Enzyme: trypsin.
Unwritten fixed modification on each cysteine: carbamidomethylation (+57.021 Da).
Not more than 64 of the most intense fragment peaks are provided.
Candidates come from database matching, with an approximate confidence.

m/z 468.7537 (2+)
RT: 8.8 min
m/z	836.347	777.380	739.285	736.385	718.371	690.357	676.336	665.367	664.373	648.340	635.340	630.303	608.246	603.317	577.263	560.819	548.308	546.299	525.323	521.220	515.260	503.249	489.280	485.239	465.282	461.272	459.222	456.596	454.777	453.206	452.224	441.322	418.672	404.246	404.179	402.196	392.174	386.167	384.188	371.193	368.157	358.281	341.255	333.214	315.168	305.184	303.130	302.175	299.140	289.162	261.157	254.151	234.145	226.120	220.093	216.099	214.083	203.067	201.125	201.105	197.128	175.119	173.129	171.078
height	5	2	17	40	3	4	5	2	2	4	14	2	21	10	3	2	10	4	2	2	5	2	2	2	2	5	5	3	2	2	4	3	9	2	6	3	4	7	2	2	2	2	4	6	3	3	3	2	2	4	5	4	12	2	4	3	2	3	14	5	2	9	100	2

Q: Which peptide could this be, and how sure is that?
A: SITSSGAVSK - very high, 99%

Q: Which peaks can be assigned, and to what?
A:
ion	m/z
a2	173.13
y8	736.39
y7	635.34
b2	201.13
y2	234.15
y6	548.31
y3	333.21
y5	461.27
y8-H2O	718.37
internal SSGA	303.13
internal SGAV	315.17
internal SGA	216.10
y4	404.25
b4-H2O	371.19
b3	302.18